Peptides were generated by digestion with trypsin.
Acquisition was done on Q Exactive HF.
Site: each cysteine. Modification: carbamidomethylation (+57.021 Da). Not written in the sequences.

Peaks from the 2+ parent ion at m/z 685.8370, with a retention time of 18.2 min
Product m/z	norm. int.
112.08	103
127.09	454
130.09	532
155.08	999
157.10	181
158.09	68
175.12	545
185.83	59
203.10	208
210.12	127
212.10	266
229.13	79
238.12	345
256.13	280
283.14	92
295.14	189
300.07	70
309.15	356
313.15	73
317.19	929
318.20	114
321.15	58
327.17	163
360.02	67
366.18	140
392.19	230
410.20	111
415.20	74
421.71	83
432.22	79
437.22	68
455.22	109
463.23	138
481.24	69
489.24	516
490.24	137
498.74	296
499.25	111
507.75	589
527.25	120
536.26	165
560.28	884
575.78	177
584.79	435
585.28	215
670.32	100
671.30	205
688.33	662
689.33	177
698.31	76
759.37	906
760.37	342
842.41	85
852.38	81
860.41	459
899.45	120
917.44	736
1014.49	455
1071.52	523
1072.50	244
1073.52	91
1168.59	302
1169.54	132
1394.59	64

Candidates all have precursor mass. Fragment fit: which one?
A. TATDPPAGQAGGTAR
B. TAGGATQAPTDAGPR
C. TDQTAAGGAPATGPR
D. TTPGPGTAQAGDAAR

(D)
The number of matched b and y ions is 1 for A, 1 for B, 1 for C and 16 for D.

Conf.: very high
Fragment annotation:
y(1) 175.12
y(3) 317.19
y(4) 432.22
y(5) 489.24
y(6) 560.28
y(7) 688.33
y(8) 759.37
y(9) 860.41
y(10) 917.44
y(11) 1014.49
y(11)++ 507.75
y(12) 1071.52
y(12)++ 536.26
y(13) 1168.59
y(13)++ 584.79
b(2) 203.10
y(1)-NH3 158.09
y(2)-NH3 229.13
y(7)-H2O 670.32
y(7)-NH3 671.30
y(9)-H2O 842.41
y(9)-H2O++ 421.71
y(10)-H2O 899.45
y(11)-H2O++ 498.74
y(12)-H2O++ 527.25
y(13)-H2O++ 575.78
int. PG-CO 127.09
int. PG 155.08
int. GPG 212.10
int. TPG-H2O 238.12
int. TPG 256.13
int. PGPG 309.15
int. GPGT 313.15
int. PGTA 327.17
int. PGPGT 410.20
int. PGTAQ 455.22
int. PGPGTA 481.24